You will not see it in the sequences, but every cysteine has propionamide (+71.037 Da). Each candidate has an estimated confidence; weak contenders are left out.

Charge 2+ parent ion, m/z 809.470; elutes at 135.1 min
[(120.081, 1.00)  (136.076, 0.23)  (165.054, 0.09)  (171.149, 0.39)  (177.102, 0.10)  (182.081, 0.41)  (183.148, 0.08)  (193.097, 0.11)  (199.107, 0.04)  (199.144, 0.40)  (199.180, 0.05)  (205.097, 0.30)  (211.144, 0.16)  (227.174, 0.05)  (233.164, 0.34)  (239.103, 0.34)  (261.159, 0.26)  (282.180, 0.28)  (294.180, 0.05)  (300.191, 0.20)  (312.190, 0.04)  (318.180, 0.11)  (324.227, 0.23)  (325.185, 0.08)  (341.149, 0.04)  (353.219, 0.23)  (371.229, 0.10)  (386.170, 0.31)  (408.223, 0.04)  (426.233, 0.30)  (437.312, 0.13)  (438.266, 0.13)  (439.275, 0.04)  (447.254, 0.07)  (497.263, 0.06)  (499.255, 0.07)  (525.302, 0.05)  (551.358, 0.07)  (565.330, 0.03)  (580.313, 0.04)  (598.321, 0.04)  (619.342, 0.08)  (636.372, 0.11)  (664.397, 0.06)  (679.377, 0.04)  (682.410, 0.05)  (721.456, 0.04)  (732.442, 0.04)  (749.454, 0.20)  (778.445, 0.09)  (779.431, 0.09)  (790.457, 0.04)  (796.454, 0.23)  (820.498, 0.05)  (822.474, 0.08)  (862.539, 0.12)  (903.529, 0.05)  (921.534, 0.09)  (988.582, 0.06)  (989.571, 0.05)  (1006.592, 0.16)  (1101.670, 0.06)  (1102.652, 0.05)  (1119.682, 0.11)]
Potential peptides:
1. VVTAPTLNPLIIFGY (almost certain, 99%)
PTMs: none
Formula: C79H124N16O20
Calculated monoisotopic mass: 1616.9178 Da
Cleavages seen: 10 of 14
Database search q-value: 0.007
Observed mass: 1616.925 Da
Termini: one end was not made by the enzyme
Fragment matches: y1 (182.081), y2 (239.103), y3 (386.170), y4 (499.255), y7 (822.474), b2 (199.144), b3 (300.191), b4 (371.229), b7 (682.410), b8 (796.454), b10 (1006.592), b11 (1119.682), b3-H2O (282.180), b4-H2O (353.219), b7-H2O (664.397), b8-H2O (778.445), b8-NH3 (779.431), b10-H2O (988.582), b10-NH3 (989.571), b11-H2O (1101.670), b11-NH3 (1102.652), a2 (171.149), internal FG-CO (177.102), internal PL-CO (183.148), internal PT (199.107), internal LI-CO (199.180), internal FG (205.097), internal PL (211.144), internal LI (227.174), internal IF-CO (233.164), internal IF (261.159), internal PTL-H2O (294.180), internal PTL (312.190), internal IFG (318.180), internal PLI (324.227), internal LNP (325.185), internal PTLN (426.233), internal PLII (437.312), internal PTLNPL (636.372), F immonium (120.081), Y immonium (136.076)

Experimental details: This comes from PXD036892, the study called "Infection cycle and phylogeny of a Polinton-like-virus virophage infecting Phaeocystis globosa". Viral lysates: SDS lysis, SDS-PAGE and in-gel trypsin digestion, 60 min gradient. Cells: SDS lysis, bead beating and sonication, S-Trap in-solution trypsin digestion, 120 min gradient. Nano-LC-MS/MS on Q Exactive Plus or HF, positive mode, data-dependent HCD. The sample: method: Q Exactive HF. The peptides result from digestion with trypsin. MS/MS fragmentation: HCD.